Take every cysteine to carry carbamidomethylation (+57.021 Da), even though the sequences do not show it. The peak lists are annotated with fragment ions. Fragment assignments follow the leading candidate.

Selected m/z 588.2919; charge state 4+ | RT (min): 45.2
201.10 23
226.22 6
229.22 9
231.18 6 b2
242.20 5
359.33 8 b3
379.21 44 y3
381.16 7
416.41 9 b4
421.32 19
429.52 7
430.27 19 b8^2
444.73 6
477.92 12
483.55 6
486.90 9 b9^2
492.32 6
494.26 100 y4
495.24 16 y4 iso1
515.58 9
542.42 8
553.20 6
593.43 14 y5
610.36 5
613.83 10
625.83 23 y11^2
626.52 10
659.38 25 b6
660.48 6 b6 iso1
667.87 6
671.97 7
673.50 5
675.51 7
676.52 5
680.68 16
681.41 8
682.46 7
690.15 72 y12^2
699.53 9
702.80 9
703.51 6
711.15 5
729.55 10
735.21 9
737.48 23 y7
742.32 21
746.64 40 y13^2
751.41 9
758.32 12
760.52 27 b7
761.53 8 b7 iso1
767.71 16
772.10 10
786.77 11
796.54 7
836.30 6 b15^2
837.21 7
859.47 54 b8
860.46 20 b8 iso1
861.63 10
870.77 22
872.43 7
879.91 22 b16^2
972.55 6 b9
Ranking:
1) TEKGGWTVIQNRQDGSVDFGR (confidence 0.99)
Mods: none | Elemental formula: C100H156N32O34 | Precursor error: -3.3 ppm | Share of listed intensity explained: 58% | Backbone bonds with an ion: 13 of 20 | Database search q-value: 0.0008 | Neutral mass: 2349.138 Da

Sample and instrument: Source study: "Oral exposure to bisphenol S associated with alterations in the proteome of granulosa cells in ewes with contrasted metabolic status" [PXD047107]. Biological source: Ovis aries. The peptides result from digestion with trypsin. Recorded on LTQ Orbitrap Velos. Fragment m/z values are accurate only to about 0.5.